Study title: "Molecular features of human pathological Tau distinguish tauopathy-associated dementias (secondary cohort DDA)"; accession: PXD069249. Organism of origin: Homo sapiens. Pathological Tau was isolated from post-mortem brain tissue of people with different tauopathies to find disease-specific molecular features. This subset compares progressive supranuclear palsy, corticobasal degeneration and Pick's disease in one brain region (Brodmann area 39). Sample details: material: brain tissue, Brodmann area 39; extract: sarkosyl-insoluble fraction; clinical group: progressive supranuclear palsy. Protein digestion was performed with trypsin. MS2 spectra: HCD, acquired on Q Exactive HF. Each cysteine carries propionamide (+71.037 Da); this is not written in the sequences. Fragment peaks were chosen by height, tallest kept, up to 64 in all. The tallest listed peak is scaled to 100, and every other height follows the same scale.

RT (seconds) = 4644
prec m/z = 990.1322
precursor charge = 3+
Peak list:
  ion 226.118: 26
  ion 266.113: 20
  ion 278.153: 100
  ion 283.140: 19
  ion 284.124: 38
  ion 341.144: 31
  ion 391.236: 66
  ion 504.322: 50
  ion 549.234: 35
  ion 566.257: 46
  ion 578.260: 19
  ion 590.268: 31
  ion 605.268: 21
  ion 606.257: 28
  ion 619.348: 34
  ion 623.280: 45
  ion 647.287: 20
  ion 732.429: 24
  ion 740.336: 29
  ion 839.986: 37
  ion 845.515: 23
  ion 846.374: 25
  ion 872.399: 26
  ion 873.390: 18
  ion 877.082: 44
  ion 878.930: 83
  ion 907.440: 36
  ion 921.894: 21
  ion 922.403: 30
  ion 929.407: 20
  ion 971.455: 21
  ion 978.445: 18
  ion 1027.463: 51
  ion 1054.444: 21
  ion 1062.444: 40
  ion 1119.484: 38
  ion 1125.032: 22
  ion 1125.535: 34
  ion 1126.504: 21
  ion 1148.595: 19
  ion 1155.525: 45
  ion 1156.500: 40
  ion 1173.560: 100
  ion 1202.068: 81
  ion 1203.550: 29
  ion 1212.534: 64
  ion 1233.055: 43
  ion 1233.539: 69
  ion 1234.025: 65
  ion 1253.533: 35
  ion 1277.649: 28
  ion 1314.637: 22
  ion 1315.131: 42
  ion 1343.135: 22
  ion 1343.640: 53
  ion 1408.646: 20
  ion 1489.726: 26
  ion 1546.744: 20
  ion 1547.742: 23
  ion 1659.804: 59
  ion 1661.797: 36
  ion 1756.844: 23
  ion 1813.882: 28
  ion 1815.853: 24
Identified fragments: internal PQ (226.118), b3-H2O (266.113), y2 (278.153), internal GPQ (283.140), b3 (284.124), b4 (341.144), y3 (391.236), y4 (504.322), b6-NH3 (549.234), b6 (566.257), b12++ (578.260), internal PP(+15.99)GHQG (590.268), b7-H2O (605.268), b7-NH3 (606.257), y5 (619.348), b7 (623.280), y6 (732.429), b16++ (740.336), y7 (845.515), b18++ (846.374), b10-H2O (872.399), y15++ (878.930), y16++ (907.440), y17++ (971.455), b11 (1027.463), b21++ (1062.444), y20++ (1125.032), y20++ 13C (1125.535), y9 (1148.595), b12 (1155.525), y21++ (1173.560), y22++ (1202.068), b13 (1212.534), b24++ (1233.055), y10 (1277.649), y24++ (1314.637), y24++ 13C (1315.131), y25++ (1343.135), y25++ 13C (1343.640), y12 (1489.726), y13 (1546.744), y13 13C (1547.742), y14 (1659.804), y15 (1756.844), y16 (1813.882)
Best candidate: GPEGPQGPP(+15.99)GHQGPP(+15.99)GPDECEILDIIMK, leaning, 70%